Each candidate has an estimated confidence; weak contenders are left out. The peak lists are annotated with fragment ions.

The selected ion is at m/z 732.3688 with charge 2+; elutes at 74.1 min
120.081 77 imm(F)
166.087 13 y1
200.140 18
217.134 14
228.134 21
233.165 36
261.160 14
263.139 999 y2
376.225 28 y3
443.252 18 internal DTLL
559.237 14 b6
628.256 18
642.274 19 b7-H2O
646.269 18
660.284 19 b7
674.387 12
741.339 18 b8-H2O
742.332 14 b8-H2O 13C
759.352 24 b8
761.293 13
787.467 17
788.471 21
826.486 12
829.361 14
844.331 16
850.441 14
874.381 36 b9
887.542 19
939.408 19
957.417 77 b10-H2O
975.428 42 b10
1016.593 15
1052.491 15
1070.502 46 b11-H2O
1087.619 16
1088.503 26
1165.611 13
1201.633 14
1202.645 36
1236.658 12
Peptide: IGASDDTVDTLLPF (99%)
Elemental formula: C65H102N14O24 | Mass error: +2.7 ppm | Share of listed intensity explained: 77% | Cleavages seen: 8 of 13 | From protein: Transcriptional regulator LrhA (lrhA, A0A6L9JNX2) | Protein positions: 103-116 | Measured neutral mass: 1462.723 Da | Residues whose order the peaks leave open: I1-D6

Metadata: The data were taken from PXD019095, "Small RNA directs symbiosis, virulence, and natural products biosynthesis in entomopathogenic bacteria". The sample analysed here came from Photorhabdus laumondii. Digest: trypsin. These spectra were measured on Q Exactive.